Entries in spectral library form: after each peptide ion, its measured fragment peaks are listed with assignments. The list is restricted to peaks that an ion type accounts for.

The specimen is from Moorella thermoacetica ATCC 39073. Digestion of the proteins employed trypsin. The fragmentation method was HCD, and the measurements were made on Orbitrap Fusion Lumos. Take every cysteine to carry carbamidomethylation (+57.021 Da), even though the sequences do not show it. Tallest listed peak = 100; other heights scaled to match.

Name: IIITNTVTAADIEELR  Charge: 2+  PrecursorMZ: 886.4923
175.12(100) [y1]
199.18(59) [a2]
227.18(70) [b2]
639.38(17) [b6-NH3]
659.37(29) [y5]
845.43(24) [y7]
916.48(17) [y8]
1017.52(81) [y9]
1116.58(28) [y10]
1217.63(21) [y11]
1331.68(21) [y12]
1432.73(42) [y13]
ID confidence: 99%

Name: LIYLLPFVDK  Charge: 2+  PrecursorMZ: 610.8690
120.08(13) [imm. F]
129.10(10) [y1-H2O]
136.08(43) [imm. Y]
147.11(11) [y1]
199.18(82) [a2]
227.18(32) [b2]
262.14(8) [y2]
344.20(13) [internal-PFV]
361.21(11) [y3]
390.24(23) [b3]
459.22(18) [internal-PFVD]
508.28(7) [y4]
605.33(100) [y5]
718.42(41) [y6]
831.50(25) [y7]
994.56(81) [y8]
ID confidence: 99%

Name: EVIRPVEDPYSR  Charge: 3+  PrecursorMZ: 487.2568
136.08(7) [imm. Y]
169.13(11) [internal-PV-CO]
175.12(25) [y1]
197.13(6) [internal-PV]
201.12(23) [a2]
261.64(30) [y4^2]
262.15(15) [y2]
425.22(26) [y3]
441.19(6) [internal-PVED]
480.29(31) [b4-H2O]
482.28(5) [internal-RPVE]
522.27(100) [y4]
559.78(14) [y9^2]
637.29(10) [y5]
676.42(19) [b6-H2O]
766.34(7) [y6]
805.46(11) [b7-H2O]
920.49(19) [b8-H2O]
962.46(6) [y8]
ID confidence: 99%

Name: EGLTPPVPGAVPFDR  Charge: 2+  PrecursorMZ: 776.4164
120.08(30) [imm. F]
175.12(45) [y1]
187.07(14) [b2]
294.18(29) [internal-PPV]
383.19(13) [b4-H2O]
429.73(22) [y8^2]
534.27(20) [y4]
576.31(90) [y11^2]
761.39(18) [y7]
858.45(100) [y8]
1054.57(28) [y10]
1151.62(61) [y11]
ID confidence: 99%

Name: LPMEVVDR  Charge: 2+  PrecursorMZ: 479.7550
158.09(2) [y1-NH3]
175.12(21) [y1]
183.15(12) [a2]
201.11(25) [internal-PM-CO]
211.14(9) [b2]
229.10(15) [internal-PM]
233.10(2) [internal-ME-CO]
261.09(4) [internal-ME]
273.12(2) [y2-NH3]
290.15(3) [y2]
358.14(11) [internal-PME]
360.16(2) [internal-MEV]
372.19(2) [y3-NH3]
374.69(2) [y6^2]
389.21(12) [y3]
414.21(3) [y7-H2O^2]
423.21(87) [y7^2]
488.28(29) [y4]
599.32(8) [y5-H2O]
617.33(75) [y5]
671.31(2) [internal-PMEVVD]
748.37(100) [y6]
845.42(35) [y7]
ID confidence: 99%